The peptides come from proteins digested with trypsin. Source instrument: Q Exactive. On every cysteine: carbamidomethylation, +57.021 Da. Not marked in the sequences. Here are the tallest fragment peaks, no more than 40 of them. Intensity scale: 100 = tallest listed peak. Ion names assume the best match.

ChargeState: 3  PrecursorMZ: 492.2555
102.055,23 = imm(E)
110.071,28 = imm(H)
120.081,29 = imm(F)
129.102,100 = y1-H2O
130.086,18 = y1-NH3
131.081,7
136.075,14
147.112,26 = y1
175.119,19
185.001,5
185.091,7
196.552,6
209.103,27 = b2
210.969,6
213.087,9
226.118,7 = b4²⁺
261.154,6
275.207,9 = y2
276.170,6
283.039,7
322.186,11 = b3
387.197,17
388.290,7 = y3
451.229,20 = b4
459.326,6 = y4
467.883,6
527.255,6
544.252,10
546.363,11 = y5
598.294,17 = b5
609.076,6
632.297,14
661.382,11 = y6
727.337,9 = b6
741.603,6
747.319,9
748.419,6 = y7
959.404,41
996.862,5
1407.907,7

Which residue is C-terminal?
It is lysine (K).

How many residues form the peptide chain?
13 residues.

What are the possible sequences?
* AHLEFESDSALKK, very high, 99%
Another precursor seems to contribute: IQFKPDDGSTPDR (3+), giving 175.119 y1 | 387.197 y3 | 632.297 y6 | 747.319 y7 | 959.404 y9